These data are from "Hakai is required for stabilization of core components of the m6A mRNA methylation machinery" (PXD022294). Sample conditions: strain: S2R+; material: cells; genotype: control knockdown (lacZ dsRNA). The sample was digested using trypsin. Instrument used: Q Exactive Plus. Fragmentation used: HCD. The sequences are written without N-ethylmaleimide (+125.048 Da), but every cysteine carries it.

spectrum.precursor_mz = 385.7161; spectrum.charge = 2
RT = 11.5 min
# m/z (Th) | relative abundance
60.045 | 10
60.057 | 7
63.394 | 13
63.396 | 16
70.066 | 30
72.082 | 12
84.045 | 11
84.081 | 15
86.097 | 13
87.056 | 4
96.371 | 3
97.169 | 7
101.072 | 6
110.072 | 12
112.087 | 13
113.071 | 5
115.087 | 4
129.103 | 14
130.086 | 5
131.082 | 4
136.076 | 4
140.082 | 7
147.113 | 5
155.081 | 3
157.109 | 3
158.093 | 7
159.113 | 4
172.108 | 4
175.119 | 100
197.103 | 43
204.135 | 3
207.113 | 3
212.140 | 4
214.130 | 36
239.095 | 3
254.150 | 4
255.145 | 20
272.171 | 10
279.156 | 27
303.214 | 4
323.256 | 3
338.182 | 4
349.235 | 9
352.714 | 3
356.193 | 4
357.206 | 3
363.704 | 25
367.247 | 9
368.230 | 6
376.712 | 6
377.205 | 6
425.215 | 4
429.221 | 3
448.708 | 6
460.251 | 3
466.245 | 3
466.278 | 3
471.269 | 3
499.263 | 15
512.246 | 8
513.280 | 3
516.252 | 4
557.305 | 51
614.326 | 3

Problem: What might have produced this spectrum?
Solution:
1. GRPSTPR 0.98

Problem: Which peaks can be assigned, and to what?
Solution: 175.119 [y1+ +R] | 272.171 [y2+ +P] | 460.251 [y4+ +ST] | 557.305 [y5+ +P] | 279.156 [y5++] | 357.206 [y6++ +R] | 214.130 [b2+ +GR] | 499.263 [b5+ +PST] | 157.109 [y1-H2O+] | 158.093 [y1-NH3+] | 255.145 [y2-NH3+] | 356.193 [y3-NH3+] | 197.103 [b2-NH3+] | 471.269 [a5+] | 376.712 [precursor-H2O++] | 377.205 [precursor-NH3++] | 60.045 [immonium S] | 70.066 [immonium P] | 112.087 [immonium R-NH3]